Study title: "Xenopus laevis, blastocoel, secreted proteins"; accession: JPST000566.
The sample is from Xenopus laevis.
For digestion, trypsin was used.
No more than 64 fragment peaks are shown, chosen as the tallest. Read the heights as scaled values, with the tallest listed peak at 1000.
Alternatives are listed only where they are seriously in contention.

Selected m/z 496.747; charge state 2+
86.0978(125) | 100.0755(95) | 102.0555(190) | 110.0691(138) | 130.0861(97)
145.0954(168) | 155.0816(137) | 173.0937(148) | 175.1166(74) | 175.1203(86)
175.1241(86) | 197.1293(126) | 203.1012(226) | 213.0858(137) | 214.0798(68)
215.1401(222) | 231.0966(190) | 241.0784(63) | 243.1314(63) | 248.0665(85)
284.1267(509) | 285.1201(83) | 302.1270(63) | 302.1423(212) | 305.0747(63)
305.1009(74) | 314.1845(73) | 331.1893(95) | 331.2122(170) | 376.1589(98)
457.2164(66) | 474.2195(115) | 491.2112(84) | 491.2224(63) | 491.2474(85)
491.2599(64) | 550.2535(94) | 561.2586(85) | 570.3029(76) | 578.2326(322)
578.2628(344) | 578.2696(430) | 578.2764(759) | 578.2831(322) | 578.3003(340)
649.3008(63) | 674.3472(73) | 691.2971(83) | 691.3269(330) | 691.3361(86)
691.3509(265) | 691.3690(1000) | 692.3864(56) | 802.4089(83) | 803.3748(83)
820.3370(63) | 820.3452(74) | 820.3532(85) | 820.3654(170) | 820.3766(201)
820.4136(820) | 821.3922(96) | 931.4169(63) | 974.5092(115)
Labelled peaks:
- 86.0978: L/I immonium
- 102.0555: E immonium
- 145.0954: a(2)+
- 155.0816: b(2)-H2O+
- 173.0937: b(2)+
- 175.1203: y(1)+
- 284.1267: b(3)-H2O+
- 302.1423: b(3)+
- 314.1845: y(3)-NH3+
- 331.2122: y(3)+
- 474.2195: y(4)-NH3+
- 491.2474: y(4)+
- 561.2586: y(5)-NH3+
- 578.2696: y(5)+
- 674.3472: y(6)-NH3+
- 691.3509: y(6)+
- 802.4089: y(7)-H2O+
- 803.3748: y(7)-NH3+
- 820.4136: y(7)+
Sequence: ATEISC[Carbamidomethyl]GVR
Reliability: confident
Monoisotopic mass: 991.4757 Da
Intensity explained: 35%
Bond coverage: 6 of 8
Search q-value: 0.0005
From protein: Very low-density lipoprotein receptor precursor (vldlr.S, O42126)
Species: Xenopus laevis
Precursor neutral mass: 991.479 Da
Order not fixed by the main ion series: A1-T2, G7-V8